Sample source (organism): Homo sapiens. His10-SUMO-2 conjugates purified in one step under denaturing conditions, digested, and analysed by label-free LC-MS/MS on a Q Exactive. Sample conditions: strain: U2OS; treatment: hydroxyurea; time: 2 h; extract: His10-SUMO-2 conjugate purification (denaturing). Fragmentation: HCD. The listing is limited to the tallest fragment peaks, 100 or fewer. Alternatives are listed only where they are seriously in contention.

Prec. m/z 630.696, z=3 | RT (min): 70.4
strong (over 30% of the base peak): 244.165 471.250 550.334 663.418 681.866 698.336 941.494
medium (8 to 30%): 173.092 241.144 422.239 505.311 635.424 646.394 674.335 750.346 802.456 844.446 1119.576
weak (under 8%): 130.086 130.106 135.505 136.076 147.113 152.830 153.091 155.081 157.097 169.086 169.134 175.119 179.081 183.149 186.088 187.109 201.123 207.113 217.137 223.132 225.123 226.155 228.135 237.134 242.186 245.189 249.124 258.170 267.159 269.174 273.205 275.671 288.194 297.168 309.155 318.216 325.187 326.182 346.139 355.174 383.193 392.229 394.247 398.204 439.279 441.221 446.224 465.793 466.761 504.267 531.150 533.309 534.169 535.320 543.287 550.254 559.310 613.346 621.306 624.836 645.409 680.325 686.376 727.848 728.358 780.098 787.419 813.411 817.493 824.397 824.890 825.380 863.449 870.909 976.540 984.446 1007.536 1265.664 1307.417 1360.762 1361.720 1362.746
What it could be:
#1 TGKKLPPGGIPGIDLSDPK - 99%
Mods: none; Monoisotopic mass: 1889.0622 Da; Backbone bonds with an ion: 11 of 18; Order not fixed by the main ion series: T1-K3, K4-L5, P7-I10, S16-D17
Assigned peaks: 147.113 y1; 244.165 y2; 446.224 y4; 559.310 y5; 674.335 y6; 787.419 y7; 844.446 y8; 941.494 y9; 471.250 y9(2+); 1265.664 y13; 681.866 y14(2+); 802.456 y16(2+); 130.086 y1-NH3; 226.155 y2-H2O; 155.081 int(PG); 201.123 int(LS); 228.135 int(GGI); 242.186 int(KL); 309.155 int(PPGG); 325.187 int(PGGI); 383.193 int(PGID); 422.239 int(PPGGI)